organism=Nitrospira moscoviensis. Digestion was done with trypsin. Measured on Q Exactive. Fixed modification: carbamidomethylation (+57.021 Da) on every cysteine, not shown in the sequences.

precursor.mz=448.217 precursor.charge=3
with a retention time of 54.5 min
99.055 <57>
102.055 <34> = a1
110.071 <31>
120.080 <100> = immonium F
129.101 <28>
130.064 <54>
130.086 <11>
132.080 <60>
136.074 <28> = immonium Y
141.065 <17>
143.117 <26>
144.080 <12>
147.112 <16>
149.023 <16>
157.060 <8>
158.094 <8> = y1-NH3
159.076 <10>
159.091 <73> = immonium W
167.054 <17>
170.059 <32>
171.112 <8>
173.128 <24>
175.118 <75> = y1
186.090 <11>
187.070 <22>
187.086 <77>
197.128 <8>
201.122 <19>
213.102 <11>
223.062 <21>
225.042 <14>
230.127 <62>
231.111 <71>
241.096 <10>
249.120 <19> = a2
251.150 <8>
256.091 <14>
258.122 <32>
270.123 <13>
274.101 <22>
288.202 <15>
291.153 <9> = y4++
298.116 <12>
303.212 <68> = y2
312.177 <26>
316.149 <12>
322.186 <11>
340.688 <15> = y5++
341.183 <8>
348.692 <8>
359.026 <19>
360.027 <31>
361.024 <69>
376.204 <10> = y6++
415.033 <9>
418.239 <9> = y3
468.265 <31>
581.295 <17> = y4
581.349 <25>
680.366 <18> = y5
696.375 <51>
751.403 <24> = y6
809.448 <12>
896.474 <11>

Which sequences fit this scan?
EFEWAVYDKR
Confidence in the match: confident, 99%
Other possibilities: none in contention

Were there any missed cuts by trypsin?
1 altogether: after K9.

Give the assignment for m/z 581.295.
m/z 581.295 is y4: the last 4 residues (YDKR), charge 1+.